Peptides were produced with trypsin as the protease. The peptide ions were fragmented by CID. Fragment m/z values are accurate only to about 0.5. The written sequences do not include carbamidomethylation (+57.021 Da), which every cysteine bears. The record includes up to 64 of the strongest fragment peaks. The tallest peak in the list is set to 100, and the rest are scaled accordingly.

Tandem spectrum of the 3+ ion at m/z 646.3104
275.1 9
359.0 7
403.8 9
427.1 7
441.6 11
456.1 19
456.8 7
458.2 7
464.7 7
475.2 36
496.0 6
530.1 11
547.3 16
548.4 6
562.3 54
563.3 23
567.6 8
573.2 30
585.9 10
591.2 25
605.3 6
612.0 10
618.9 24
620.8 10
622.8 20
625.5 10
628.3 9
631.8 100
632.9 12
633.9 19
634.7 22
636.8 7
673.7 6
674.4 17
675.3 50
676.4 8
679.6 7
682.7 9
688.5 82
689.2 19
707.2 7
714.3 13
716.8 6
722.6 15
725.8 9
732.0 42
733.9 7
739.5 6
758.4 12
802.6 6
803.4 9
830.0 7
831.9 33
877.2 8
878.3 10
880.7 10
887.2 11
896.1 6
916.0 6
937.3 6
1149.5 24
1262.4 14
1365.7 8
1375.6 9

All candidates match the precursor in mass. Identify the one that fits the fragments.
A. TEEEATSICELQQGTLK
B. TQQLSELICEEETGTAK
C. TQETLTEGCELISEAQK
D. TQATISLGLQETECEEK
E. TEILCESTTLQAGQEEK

Selected: C, TQETLTEGCELISEAQK. Looking at matched b and y ions, we get 2 for A, 2 for B, 14 for C, 1 for D and 1 for E.

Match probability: 99%
Annotation: b11 2+ = 631.8, b12 2+ = 688.5, y5 = 562.3, y6 = 675.3, b13 2+ = 732.0, y4 = 475.2, b15 2+ = 831.9, b5 = 573.2, b10 = 1149.5, y5 isotope = 563.3, b11-H2O 2+ = 622.8, b11 = 1262.4, y2 = 275.1, y12 2+ = 682.7, b12 = 1375.6, b7 = 803.4, y6 isotope = 676.4, y10 2+ = 567.6, b3 = 359.0, y4-NH3 = 458.2, y13 2+ = 739.5, b16 2+ = 896.1, y12-H2O 2+ = 673.7